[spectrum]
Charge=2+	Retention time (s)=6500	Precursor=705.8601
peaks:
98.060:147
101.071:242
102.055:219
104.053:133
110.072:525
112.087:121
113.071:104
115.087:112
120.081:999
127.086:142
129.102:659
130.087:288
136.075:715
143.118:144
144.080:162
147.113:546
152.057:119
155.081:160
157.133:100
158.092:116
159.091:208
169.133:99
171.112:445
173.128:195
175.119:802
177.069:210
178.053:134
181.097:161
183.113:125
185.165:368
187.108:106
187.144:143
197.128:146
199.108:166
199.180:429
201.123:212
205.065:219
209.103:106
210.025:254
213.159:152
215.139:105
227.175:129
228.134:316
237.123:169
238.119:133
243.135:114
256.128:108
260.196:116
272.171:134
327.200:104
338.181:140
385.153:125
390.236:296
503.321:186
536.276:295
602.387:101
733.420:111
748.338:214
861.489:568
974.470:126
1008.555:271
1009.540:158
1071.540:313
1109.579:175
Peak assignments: {"120.081": "imm(F)", "129.102": "y1-H2O", "861.489": "y9", "147.113": "y1", "390.236": "y4", "130.087": "y1-NH3", "1008.555": "y10", "205.065": "b2", "177.069": "a2", "503.321": "y5", "104.053": "imm(M)", "238.119": "b3-CH4SO", "385.153": "b4-H2O", "733.420": "y7", "256.128": "internal GPT", "602.387": "y6"}
Candidates, best first:
1) M[Oxidation]GPTFGAMVLSGVK (secure, 99%)
PTMs: oxidation on M1
Monoisotopic mass: 1409.7047 Da
Cleavages seen: 8 of 13
Precursor neutral mass: 1409.706 Da

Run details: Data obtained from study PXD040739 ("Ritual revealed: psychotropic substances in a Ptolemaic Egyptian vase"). Pulverized pottery (25 mg) extracted with TEAB, 50% acetonitrile and acetonitrile, then C18 desalted; or digested with trypsin on S-Trap after 5% SDS lysis. LC-MS/MS on a Q Exactive Plus. Sample conditions: material: archaeological vase residue (pulverized pottery); extract: SDS digest with trypsin (S-Trap). Proteins were digested with trypsin. The instrument in this experiment was Q Exactive Plus; ions were fragmented by HCD.